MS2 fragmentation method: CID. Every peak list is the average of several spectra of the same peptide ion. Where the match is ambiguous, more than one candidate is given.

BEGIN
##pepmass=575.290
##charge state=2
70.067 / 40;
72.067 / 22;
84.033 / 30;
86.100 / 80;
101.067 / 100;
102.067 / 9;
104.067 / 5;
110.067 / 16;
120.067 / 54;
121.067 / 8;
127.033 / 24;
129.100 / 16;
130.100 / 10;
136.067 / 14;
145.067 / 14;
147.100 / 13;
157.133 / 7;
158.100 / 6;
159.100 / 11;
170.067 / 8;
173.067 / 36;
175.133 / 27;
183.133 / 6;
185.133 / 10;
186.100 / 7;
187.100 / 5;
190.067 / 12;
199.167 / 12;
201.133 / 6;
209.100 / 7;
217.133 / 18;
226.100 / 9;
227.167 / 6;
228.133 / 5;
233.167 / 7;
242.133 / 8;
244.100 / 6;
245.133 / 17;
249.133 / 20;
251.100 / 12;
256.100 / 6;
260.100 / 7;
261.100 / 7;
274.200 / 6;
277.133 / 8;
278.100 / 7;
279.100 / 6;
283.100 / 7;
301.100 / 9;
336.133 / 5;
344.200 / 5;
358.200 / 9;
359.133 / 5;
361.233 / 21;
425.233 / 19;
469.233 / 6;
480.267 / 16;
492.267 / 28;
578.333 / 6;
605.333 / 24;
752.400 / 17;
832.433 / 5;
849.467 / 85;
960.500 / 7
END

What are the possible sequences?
{"GDQPFLMSVR": "99%"}

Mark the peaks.
y7 (849.467); immonium P (70.067); y4 (492.267); y5 (605.333); y3 (361.233); y7^2+ (425.233); y6 (752.400); y8-18^2+ (480.267); b3-18 (283.100); y8-17 (960.500); y7-17 (832.433); y3-17 (344.200)

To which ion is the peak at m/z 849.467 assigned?
What appears at m/z 849.467 is y7, namely the last 7 residues (PFLMSVR), charge 1+.

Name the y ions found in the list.
y3, y4, y5, y6 and y7.

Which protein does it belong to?
Low-density lipoprotein receptor-related protein 2 (Lrp2, P98158), residues 1744 to 1753.